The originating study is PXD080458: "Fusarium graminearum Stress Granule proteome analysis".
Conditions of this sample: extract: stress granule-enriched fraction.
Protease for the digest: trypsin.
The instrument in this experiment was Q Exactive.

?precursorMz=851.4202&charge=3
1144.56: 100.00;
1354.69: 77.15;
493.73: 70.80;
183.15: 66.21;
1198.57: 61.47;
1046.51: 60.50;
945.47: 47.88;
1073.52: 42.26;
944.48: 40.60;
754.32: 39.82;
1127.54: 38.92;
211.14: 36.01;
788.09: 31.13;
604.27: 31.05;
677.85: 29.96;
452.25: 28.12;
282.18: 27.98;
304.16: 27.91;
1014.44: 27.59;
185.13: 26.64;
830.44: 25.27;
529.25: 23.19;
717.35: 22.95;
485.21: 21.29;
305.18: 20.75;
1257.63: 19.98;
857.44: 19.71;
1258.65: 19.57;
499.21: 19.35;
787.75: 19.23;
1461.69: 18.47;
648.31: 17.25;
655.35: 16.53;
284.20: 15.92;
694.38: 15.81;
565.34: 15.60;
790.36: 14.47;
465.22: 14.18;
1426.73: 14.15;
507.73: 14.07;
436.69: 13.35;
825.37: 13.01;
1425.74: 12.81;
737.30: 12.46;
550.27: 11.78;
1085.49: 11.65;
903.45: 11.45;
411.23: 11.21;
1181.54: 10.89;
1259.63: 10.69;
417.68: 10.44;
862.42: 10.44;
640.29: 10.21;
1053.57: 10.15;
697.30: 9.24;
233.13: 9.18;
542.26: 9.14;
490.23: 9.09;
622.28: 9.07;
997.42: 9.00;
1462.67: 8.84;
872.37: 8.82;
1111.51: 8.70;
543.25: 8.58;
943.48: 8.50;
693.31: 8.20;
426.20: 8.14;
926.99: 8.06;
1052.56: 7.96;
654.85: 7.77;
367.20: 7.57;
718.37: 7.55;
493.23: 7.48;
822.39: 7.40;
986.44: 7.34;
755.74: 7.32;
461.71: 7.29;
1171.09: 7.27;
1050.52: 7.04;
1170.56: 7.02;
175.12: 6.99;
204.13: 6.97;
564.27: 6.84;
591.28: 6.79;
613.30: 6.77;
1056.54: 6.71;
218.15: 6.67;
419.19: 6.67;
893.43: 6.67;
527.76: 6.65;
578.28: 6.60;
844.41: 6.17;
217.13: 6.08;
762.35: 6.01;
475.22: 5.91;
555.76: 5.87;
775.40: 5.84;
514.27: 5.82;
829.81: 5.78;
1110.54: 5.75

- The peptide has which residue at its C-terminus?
  Lysine, K.

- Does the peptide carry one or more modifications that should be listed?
  No, there is none to report.

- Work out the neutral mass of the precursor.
  With 1.00728 as the proton mass, (m/z − 1.00728) × 3 = 2551.239 Da.

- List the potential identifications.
  GPFNSHNPYIAPIAESYELFSAK
Reliability: 99%

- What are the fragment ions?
  PI-CO internal = 183.15, IA internal = 185.13, PI internal = 211.14, y2 = 218.15, IAP internal = 282.18, y3 = 305.18, PIAE internal = 411.23, b8-NH3 2+ = 417.68, b8 2+ = 426.20, y4 = 452.25, b5-H2O = 485.21, b9-NH3 2+ = 499.21, b9 2+ = 507.73, b10-NH3 2+ = 555.76, b10 2+ = 564.27, y5 = 565.34, b11-NH3 2+ = 591.28, b6-H2O = 622.28, b6 = 640.29, b12 2+ = 648.31, y12 2+ = 677.85, y6 = 694.38, PFNSHN internal = 697.30, b7-NH3 = 737.30, b7 = 754.32, y7 = 857.44, y8 = 944.48, b9-NH3 = 997.42, b9 = 1014.44, y9 = 1073.52, b10 = 1127.54, y10 = 1144.56, b11-NH3 = 1181.54, b11 = 1198.57, y11 = 1257.63, y12 = 1354.69, y13 = 1425.74

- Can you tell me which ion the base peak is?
  You are looking at y10 at m/z 1144.56, which corresponds to the last 10 residues (AESYELFSAK), charge 1+.

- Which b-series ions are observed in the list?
  b6, b7, b8, b9, b10, b11 and b12.

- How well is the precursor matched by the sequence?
  We calculate m/z 851.4201, so the error is +0.2 ppm.